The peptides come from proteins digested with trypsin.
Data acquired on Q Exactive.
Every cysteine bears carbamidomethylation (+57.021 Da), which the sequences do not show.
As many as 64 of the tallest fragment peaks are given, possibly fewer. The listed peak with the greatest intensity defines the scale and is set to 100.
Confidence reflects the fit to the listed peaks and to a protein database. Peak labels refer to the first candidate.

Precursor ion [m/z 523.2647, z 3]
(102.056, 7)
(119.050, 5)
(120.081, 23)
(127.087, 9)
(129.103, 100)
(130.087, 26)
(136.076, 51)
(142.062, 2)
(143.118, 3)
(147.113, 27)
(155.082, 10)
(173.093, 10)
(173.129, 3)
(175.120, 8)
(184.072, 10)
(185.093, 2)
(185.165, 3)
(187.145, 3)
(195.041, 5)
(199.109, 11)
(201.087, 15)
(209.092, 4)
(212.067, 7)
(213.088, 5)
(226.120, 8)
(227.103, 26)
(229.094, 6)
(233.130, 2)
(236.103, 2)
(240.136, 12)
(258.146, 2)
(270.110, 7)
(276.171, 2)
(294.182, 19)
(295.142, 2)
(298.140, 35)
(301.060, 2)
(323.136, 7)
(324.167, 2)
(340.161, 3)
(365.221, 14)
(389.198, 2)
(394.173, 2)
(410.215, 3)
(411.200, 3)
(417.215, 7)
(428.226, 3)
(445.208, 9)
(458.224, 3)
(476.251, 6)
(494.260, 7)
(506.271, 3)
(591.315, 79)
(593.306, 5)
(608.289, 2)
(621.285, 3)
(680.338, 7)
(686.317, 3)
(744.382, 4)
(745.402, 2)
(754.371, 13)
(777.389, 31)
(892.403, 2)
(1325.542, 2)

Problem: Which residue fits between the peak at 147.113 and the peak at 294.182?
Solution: The peaks are 147.069 apart, matching phenylalanine (F) with residue mass 147.068.

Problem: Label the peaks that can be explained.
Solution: 147.11 y1 +K, 294.18 y2 +F, 365.22 y3 +A, 494.26 y4 +E, 591.32 y5 +P, 754.37 y6 +Y, 229.09 b2 +NN, 428.23 b4 +KA, 686.32 b6 +EE, 129.10 y1-H2O, 130.09 y1-NH3, 276.17 y2-H2O, 476.25 y4-H2O, 212.07 b2-NH3, 340.16 b3-NH3, 410.22 b4-H2O, 411.20 b4-NH3, 173.09 internal-AE-CO, 199.11 internal-PE-CO, 201.09 internal-AE, 209.09 internal-PE-H2O, 227.10 internal-PE, 240.14 internal-EK-H2O, 258.15 internal-EK, 298.14 internal-PEA, 445.21 internal-PEAF, 458.22 internal-KAEE, 102.06 imm E, 120.08 imm F, 136.08 imm Y

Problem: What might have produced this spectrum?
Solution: {"NNKAEEKYPEAFK": 0.99}

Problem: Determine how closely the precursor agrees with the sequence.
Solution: Calc. m/z 523.2632, error +2.8 ppm.

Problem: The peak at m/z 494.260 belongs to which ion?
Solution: mz=494.260; ion=y4; description=the last 4 residues (EAFK), charge 1+

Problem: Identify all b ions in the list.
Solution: b2, b4 and b6.